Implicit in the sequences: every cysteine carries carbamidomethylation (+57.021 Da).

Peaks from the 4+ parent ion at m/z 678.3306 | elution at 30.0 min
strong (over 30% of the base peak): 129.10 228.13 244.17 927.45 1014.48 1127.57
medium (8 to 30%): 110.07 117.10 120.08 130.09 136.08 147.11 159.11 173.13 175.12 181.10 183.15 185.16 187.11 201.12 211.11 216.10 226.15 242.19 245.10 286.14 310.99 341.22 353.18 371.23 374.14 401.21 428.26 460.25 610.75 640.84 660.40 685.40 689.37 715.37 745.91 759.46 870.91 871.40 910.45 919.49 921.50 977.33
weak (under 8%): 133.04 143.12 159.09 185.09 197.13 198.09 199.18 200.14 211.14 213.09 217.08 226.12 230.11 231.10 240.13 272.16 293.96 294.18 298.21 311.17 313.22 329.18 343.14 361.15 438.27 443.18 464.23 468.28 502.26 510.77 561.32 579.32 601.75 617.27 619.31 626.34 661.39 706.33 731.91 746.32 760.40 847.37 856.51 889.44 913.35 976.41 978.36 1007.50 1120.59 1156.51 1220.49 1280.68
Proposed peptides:
  IKEPIKEPSEEPLPM(ox)ETEEEDPK - 0.99
Molecular formula: C117H188N26O45S; Precursor error: -0.4 ppm; Explained intensity: 32%; Bond coverage: 12 of 22; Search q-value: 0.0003; From protein: Transcription elongation regulator 1 (TCERG1, O14776); Location: 473-495; Organism: Homo sapiens; Neutral mass: 2709.293 Da; Order not shown by the fragments: I1-K2, I5-E11, P14-M15, E19-D21
Matched peaks: 147.11 is y1 +K | 244.17 is y2 +P | 617.27 is y5 +EED | 746.32 is y6 +E | 847.37 is y7 +T | 976.41 is y8 +E | 1220.49 is y10 +PM(ox) | 610.75 is y10++ | 242.19 is b2 +IK | 371.23 is b3 +E | 468.28 is b4 +P | 1280.68 is b11 | 640.84 is b11++ | 689.37 is b12++ +P | 745.91 is b13++ +L | 129.10 is y1-H2O | 130.09 is y1-NH3 | 226.15 is y2-H2O | 601.75 is y10-H2O++ | 374.14 is int. PM(ox)E | 443.18 is int. EPSE

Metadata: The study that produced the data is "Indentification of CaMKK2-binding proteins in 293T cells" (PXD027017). Organism: Homo sapiens. Experimental condition: strain: HEK293T; material: cells; genotype: overexpression of Flag-CaMKK2; treatment: pull-down with bait Flag-CaMKK2; extract: anti-Flag immunoprecipitate. Protein cleavage by trypsin. Recorded with HCD fragmentation (instrument: Q Exactive).